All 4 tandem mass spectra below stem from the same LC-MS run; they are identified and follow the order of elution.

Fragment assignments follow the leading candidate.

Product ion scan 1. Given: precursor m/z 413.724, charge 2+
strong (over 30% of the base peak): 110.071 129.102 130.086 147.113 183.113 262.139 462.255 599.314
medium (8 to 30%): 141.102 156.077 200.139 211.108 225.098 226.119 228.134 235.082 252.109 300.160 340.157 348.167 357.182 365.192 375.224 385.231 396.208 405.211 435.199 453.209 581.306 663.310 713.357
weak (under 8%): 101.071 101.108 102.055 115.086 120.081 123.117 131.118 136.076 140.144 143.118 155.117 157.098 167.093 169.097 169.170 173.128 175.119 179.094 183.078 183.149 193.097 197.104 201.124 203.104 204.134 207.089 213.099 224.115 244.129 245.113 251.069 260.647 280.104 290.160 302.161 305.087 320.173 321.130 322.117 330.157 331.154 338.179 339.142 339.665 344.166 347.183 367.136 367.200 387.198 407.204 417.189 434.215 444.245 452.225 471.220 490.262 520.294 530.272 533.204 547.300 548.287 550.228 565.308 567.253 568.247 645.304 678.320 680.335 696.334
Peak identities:
101.11,imm(K)
110.07,imm(H)
129.10,y1-H2O
130.09,y1-NH3
147.11,y1
173.13,internal SL-CO
183.11,internal SL-H2O
197.10,internal HS-CO
200.14,a2
201.12,internal SL
207.09,internal HS-H2O
211.11,b2-NH3
224.12,internal NH-CO
225.10,internal HS
228.13,b2
244.13,y2-H2O
245.11,y2-NH3
252.11,internal NH
262.14,y2
300.16,y5++
320.17,internal HSL-H2O
321.13,internal NHS-H2O
338.18,internal HSL
339.14,internal NHS
347.18,b3-H2O
348.17,b3-NH3
357.18,y6++
365.19,b3
375.22,y3
405.21,precursor-NH3++
434.22,b4-H2O
435.20,b4-NH3
444.25,y4-H2O
452.23,b4
453.21,internal HSLD
462.26,y4
547.30,b5-H2O
548.29,b5-NH3
565.31,b5
581.31,y5-H2O
599.31,y5
663.31,b6-NH3
680.34,b6
696.33,y6-NH3
713.36,y6
Best match: LNHSLDK
Conf.: 99%
Modified residues: none | Stretches of unproven order: none

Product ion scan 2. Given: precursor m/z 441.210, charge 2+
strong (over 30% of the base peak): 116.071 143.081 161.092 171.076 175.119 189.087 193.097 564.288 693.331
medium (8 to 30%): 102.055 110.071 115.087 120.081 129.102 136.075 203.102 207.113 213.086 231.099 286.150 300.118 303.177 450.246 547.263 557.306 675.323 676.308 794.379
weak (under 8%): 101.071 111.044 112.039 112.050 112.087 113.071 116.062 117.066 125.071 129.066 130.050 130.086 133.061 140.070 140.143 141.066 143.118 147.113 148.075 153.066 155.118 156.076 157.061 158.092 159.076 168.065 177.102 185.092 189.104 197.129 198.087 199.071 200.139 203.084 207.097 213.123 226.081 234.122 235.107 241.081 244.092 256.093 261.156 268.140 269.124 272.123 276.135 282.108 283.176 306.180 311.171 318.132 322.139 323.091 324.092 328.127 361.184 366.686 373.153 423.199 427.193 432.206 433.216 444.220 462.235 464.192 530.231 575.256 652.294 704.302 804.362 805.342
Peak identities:
101.07,imm(Q)
102.06,imm(E)
112.09,imm(R-NH3)
120.08,imm(F)
158.09,y1-NH3
161.09,a2
171.08,b2-H2O
175.12,y1
189.09,b2
203.10,internal TE-CO
213.09,internal TE-H2O
226.08,internal EN-H2O
231.10,internal TE
244.09,internal EN
276.14,internal FQ
286.15,y2-NH3
300.12,b3-H2O
303.18,y2
318.13,b3
432.21,precursor-H2O++
433.22,y3-NH3
450.25,y3
547.26,y4-NH3
564.29,y4
675.32,y5-H2O
676.31,y5-NH3
693.33,y5
794.38,y6
Best match: STENFQR
Conf.: 99%
Modified residues: none | Stretches of unproven order: none

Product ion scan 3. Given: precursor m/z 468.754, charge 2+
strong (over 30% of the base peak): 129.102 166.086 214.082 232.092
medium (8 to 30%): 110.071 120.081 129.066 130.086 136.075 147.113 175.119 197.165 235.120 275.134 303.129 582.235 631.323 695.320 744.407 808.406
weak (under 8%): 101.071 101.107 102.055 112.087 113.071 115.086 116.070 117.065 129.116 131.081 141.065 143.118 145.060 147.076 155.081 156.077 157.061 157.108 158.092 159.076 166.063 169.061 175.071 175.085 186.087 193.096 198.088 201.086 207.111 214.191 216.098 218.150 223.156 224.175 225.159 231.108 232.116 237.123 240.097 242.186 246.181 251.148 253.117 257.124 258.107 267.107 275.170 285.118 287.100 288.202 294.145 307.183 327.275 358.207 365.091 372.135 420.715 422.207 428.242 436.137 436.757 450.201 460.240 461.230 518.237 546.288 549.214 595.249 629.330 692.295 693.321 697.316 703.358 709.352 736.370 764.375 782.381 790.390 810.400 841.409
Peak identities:
101.11,a1
129.10,y1-H2O
130.09,y1-NH3
147.11,y1
214.19,a2
218.15,y2
224.18,b2-H2O
225.16,b2-NH3
242.19,b2
275.17,y3
327.28,a3
358.21,y4-CH4SO
422.21,y4
436.76,precursor-CH4SO++
460.24,precursor-NH3++
518.24,y5-CH4SO
582.24,y5
631.32,y6-CH4SO
695.32,y6
744.41,y7-CH4SO
790.39,b7
808.41,y7
Best match: KIIC[Carbamidomethyl]M[Oxidation]GAK
Conf.: 99%
Modified residues: carbamidomethylation on C4 and oxidation on M5 | Stretches of unproven order: none

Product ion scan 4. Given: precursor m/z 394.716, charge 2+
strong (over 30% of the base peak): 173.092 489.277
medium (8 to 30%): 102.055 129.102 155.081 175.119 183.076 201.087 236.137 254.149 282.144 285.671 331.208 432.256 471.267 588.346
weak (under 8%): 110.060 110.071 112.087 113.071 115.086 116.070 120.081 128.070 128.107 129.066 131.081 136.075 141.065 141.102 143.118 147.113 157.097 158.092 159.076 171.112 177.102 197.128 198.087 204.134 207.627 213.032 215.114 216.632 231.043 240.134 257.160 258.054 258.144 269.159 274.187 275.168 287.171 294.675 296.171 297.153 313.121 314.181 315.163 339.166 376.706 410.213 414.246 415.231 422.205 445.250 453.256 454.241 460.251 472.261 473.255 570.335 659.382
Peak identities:
102.06,a1
112.09,imm(R-NH3)
129.10,internal VG-CO
131.08,internal GT-CO
141.07,internal GT-H2O
143.12,internal AV-CO
157.10,internal VG
158.09,y1-NH3
159.08,internal GT
171.11,internal AV
173.09,a2
175.12,y1
183.08,b2-H2O
201.09,b2
207.63,y4-H2O++
216.63,y4++
236.14,y5-H2O++
240.13,internal VGT-H2O
257.16,y2-NH3
258.14,internal VGT
274.19,y2
282.14,b3-H2O
285.67,y6-H2O++
294.68,y6++
314.18,y3-NH3
331.21,y3
339.17,b4-H2O
414.25,y4-H2O
415.23,y4-NH3
432.26,y4
471.27,y5-H2O
489.28,y5
570.34,y6-H2O
588.35,y6
659.38,y7
Best match: EAVGTGVR
Conf.: 99%
Modified residues: none | Stretches of unproven order: none

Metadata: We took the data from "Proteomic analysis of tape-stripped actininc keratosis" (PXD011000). The sample was sourced from Homo sapiens. Recorded for this sample: material: tape-stripped skin stratum corneum; clinical group: actinic keratosis. Digestion enzyme: trypsin. Acquisition: HCD on Q Exactive.